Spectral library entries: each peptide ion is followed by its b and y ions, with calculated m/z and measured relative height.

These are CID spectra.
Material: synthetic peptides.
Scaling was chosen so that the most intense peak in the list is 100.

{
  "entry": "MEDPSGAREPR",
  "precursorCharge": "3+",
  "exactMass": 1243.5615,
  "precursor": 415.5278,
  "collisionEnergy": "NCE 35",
  "msms": [[175.119,1.9,"y1"],[201.111,1.3,"y3++"],[261.090,24.2,"b2"],[272.172,29.5,"y2"],[279.161,0.2,"y4++"],[343.191,0.7,"y6++"],[376.117,13.4,"b3"],[386.707,1.5,"y7++"],[401.214,1.1,"y3"],[422.685,0.4,"b8++"],[435.233,85.0,"y8++"],[473.170,1.3,"b4"],[487.206,18.3,"b9++"],[492.746,100.0,"y9++"],[535.732,0.5,"b10++"],[557.268,75.1,"y10++"],[557.315,75.1,"y4"],[617.224,0.1,"b6"],[628.353,0.3,"y5"],[685.374,0.2,"y6"],[688.261,0.1,"b7"],[772.406,0.1,"y7"],[844.362,0.4,"b8"],[869.459,0.1,"y8"]]
}

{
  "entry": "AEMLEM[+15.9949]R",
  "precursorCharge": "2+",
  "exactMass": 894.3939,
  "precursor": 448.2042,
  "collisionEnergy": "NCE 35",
  "msms": [[175.119,7.2,"y1"],[201.087,35.3,"b2"],[282.644,1.1,"y4++"],[322.154,9.2,"y2"],[332.127,22.9,"b3"],[348.164,44.1,"y5++"],[412.686,3.5,"y6++"],[451.197,1.1,"y3"],[564.281,40.6,"y4"],[574.254,4.5,"b5"],[695.321,100.0,"y5"],[721.290,7.8,"b6"],[824.364,0.4,"y6"]]
}

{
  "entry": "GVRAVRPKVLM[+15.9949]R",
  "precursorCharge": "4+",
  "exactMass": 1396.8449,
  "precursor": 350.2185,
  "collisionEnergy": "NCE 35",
  "msms": [[157.097,2.8,"b2"],[157.103,2.8,"b3++"],[175.119,5.3,"y1"],[218.123,4.3,"y3++"],[242.156,0.3,"b5++"],[246.157,0.2,"b7+++"],[253.823,0.3,"y6+++"],[267.657,8.3,"y4++"],[288.856,4.2,"b8+++"],[305.857,1.2,"y7+++"],[320.206,10.8,"b6++"],[321.879,48.8,"b9+++"],[322.154,48.8,"y2"],[331.705,3.2,"y5++"],[338.880,3.8,"y8+++"],[359.573,7.8,"b10+++"],[362.559,1.2,"y9+++"],[368.732,4.4,"b7++"],[380.231,4.9,"y6++"],[384.235,1.0,"b4"],[414.592,11.2,"y10+++"],[432.780,100.0,"b8++"],[435.238,19.3,"y3"],[458.281,0.4,"y7++"],[482.314,15.1,"b9++"],[483.304,4.0,"b5"],[507.816,0.5,"y8++"],[534.307,3.2,"y4"],[538.856,0.9,"b10++"],[543.334,0.6,"y9++"],[612.374,0.4,"b11++"],[639.405,0.6,"b6"],[662.402,0.2,"y5"]]
}

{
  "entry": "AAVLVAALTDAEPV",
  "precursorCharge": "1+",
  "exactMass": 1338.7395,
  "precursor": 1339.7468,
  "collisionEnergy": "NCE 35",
  "msms": [[454.302,0.4,"b5"],[525.340,1.0,"b6"],[596.377,2.5,"b7"],[709.461,6.1,"b8"],[810.508,5.0,"b9"],[925.535,11.2,"b10"],[996.572,21.1,"b11"],[1098.604,0.4,"y11"],[1125.615,100.0,"b12"],[1197.672,0.1,"y12"],[1222.668,2.6,"b13"],[1268.710,0.1,"y13"]]
}

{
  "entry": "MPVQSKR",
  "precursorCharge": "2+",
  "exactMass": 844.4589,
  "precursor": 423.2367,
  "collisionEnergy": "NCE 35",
  "msms": [[175.119,9.6,"y1"],[229.101,3.7,"b2"],[303.214,1.9,"y2"],[309.190,19.4,"y5++"],[328.169,18.8,"b3"],[336.181,0.7,"b6++"],[357.716,100.0,"y6++"],[390.246,19.4,"y3"],[456.228,3.3,"b4"],[518.305,23.5,"y4"],[543.260,1.4,"b5"],[617.373,27.1,"y5"],[671.354,7.6,"b6"],[714.426,36.0,"y6"]]
}